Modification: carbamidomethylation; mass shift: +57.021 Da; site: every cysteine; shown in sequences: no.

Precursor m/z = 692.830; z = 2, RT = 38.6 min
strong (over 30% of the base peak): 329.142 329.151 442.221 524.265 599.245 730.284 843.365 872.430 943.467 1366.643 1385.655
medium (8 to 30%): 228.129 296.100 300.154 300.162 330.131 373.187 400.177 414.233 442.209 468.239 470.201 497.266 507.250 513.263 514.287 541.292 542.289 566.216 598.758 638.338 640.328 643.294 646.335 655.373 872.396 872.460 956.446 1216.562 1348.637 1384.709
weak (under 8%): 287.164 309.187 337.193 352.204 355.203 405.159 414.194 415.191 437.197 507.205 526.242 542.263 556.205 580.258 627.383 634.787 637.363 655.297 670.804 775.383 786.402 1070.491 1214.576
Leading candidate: VAGSNLLMECYK
Certainty: firm
Alternatives: -
PTMs: only the fixed ones
Monoisotopic mass: 1383.6527 Da
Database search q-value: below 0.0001
Residues whose order the peaks leave open: A2-S4, C10-K12
Ion assignments:
730.284 y5
843.365 y6
599.245 y4
470.201 y3
542.289 b6
655.373 b7
956.446 y7
638.338 b7-NH3
643.294 y11²⁺
637.363 b7-H2O
1070.491 y8
634.787 y11-NH3²⁺

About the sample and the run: Protein digestion was performed with trypsin.